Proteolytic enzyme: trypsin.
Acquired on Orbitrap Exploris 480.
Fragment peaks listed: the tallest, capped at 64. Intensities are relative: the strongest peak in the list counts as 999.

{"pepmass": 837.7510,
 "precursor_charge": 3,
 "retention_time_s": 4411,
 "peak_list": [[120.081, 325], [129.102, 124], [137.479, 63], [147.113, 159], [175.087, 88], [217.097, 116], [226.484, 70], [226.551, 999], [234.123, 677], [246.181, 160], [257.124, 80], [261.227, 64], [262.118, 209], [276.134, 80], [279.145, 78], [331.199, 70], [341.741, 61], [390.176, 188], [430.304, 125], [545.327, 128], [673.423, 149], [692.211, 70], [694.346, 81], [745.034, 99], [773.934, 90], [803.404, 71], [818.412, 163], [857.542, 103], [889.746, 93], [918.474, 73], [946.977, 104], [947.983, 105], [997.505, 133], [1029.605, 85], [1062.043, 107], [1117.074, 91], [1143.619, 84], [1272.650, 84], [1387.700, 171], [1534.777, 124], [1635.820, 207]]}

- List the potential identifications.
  {"NFQGATGSITFDENGDAIKDAIVK": "99%"}

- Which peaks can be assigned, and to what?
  {"234.123": "a2", "120.081": "immonium F", "262.118": "b2", "1635.820": "y15", "390.176": "b3", "1387.700": "y13", "818.412": "y15²⁺", "246.181": "y2", "147.113": "y1", "673.423": "y6", "997.505": "y19²⁺", "545.327": "y5", "430.304": "y4", "1534.777": "y14", "129.102": "y1-H2O", "946.977": "y18²⁺", "857.542": "y8", "1029.605": "y10", "1143.619": "y11", "694.346": "y13²⁺", "257.124": "int(QGA)", "276.134": "int(FQ)", "918.474": "y17²⁺"}

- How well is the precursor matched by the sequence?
  +0.9 ppm, based on a calculated m/z of 837.7502.

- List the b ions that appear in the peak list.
  b2 and b3.

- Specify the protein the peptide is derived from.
  Branched-chain amino acid ABC transporter substrate-binding protein (CBS1_07665, A0ABX5QSY0), residues 333 to 356.